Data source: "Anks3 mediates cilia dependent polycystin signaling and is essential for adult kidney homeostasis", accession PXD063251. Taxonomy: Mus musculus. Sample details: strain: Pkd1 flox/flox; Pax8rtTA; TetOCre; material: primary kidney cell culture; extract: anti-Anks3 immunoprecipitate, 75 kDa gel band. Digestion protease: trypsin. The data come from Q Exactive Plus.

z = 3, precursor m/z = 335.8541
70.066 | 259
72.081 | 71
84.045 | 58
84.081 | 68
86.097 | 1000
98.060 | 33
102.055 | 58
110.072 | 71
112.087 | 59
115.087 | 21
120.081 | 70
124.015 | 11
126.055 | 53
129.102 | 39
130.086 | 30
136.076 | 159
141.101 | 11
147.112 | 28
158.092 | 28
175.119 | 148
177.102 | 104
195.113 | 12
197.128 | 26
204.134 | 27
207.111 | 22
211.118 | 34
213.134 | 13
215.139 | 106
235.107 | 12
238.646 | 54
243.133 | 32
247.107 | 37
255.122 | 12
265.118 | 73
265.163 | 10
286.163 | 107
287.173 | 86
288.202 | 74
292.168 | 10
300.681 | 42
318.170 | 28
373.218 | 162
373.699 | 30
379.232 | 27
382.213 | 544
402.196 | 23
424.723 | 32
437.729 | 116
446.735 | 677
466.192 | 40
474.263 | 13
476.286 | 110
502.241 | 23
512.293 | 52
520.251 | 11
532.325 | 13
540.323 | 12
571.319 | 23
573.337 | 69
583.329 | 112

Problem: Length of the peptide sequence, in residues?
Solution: 8 residues long.

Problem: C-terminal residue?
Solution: Arginine, written R.

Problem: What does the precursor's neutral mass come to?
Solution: From (m/z − 1.00728) × 3 we get 1004.540 Da.

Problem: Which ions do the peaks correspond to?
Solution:
175.119: y1
373.218: y3
265.163: y4++
300.681: y5++
382.213: y6++
446.735: y7++
243.133: b2
158.092: y1-NH3
512.293: y4-NH3
583.329: y5-NH3
292.168: y5-NH3++
373.699: y6-NH3++
437.729: y7-H2O++
215.139: a2
207.111: int. YA-CO
235.107: int. YA
520.251: int. EYAR
70.066: immonium P
84.045: immonium E-H2O
86.097: immonium L/I
102.055: immonium E
112.087: immonium R-NH3
136.076: immonium Y

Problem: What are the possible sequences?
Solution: IEYARPTR - 90%

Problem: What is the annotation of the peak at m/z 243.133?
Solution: The ion b2 gives the peak at m/z 243.133; it corresponds to the first 2 residues (IE), charge 1+.

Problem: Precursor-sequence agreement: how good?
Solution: Error +0.1 ppm vs. calculated m/z 335.8541.

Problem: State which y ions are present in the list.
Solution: y1, y3, y4, y5, y6 and y7.